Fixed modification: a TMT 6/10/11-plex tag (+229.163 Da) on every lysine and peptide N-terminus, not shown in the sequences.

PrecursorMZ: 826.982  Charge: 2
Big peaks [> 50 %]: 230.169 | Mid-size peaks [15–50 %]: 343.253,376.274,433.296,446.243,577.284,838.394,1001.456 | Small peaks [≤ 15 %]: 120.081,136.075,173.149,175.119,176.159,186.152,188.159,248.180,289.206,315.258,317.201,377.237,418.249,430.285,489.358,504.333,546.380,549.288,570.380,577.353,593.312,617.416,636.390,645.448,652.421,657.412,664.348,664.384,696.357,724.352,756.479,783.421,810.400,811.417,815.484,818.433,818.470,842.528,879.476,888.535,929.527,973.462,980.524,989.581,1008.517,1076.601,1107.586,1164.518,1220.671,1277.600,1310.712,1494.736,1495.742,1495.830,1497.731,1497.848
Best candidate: ISFSTNEVLGK
Assignment confidence: almost certain
Modifications: only the fixed ones | Molecular formula: C69[13C]8H127N15[15N]2O22 | Monoisotopic mass: 1651.9551 Da | Share of listed intensity explained: 46% | Backbone bonds with an ion: 10 of 10 | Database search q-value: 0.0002 | Measured neutral mass: 1651.949 Da | Stretches of unproven order: none
What each peak is: imm F at 120.081, cleaved tag at 230.169, a1 at 315.258, b1 at 343.253, y1 at 376.274, b2 at 430.285, y2 at 433.296, y3 at 546.380, b3 at 577.353, a4 at 636.390, y4 at 645.448, b4 at 664.384, y5-H2O at 756.479, p-NH3(2+) at 818.470, b6 at 879.476, y6 at 888.535, a7 at 980.524, y7 at 989.581, b7 at 1008.517, b8 at 1107.586, b9 at 1220.671, y10 at 1310.712
Likely interfering peptide: SEMFNYYLK (2+, m/z 826.94): b2 at 446.243, y2 at 489.358, b3 at 577.284, y3 at 652.421, b4 at 724.352, y4 at 815.484, b5 at 838.394, y5 at 929.527, b6 at 1001.456, y6 at 1076.601, b7 at 1164.518, b8 at 1277.600

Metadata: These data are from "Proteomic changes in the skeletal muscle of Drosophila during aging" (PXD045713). The biological material was derived from Drosophila melanogaster. Recorded for this sample: run type: fraction series; strain: w1118; material: thorax (skeletal muscle), male; mixed conditions: age 1 week and 8 weeks; fraction: 5. The peptides come from proteins digested with trypsin. Spectra were recorded on Orbitrap Fusion using HCD fragmentation.